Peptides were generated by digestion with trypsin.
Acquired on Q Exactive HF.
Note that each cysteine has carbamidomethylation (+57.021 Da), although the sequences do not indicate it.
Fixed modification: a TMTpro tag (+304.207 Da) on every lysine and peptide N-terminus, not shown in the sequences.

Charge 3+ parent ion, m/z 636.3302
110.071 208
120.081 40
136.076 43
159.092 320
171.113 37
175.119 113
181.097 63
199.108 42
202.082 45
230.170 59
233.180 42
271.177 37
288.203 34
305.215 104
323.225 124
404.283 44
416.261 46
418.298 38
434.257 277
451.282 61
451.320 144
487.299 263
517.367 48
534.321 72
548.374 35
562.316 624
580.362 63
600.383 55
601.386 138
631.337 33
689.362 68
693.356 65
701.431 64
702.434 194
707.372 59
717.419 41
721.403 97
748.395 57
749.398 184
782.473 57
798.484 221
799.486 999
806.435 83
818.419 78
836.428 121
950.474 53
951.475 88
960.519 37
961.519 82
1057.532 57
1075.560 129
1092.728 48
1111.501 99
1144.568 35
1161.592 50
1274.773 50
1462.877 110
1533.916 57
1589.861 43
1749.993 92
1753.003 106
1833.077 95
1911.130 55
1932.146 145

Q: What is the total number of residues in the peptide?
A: 13 residues long.

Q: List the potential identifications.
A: EQWSNCPTIAQIR
Probability correct: 99%

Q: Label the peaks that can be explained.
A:
imm(W) 159.092
y1 175.119
y2-NH3 271.177
y2 288.203
cleaved tag 305.215
y3 416.261
b1 434.257
y4 487.299
a2 534.321
b2 562.316
y5 600.383
y6 701.431
b3 748.395
y7 798.484

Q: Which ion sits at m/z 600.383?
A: The peak at m/z 600.383 comes from y5, that is, the last 5 residues (IAQIR), charge 1+.

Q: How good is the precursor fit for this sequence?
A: Compared with the calculated m/z (636.3303), the error amounts to -0.2 ppm.

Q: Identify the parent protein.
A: Cathepsin B (Ctsb, P00787), residues 88 to 100; the same sequence is also encoded elsewhere (other genes: 1).

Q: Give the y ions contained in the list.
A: y1, y2, y3, y4, y5, y6 and y7.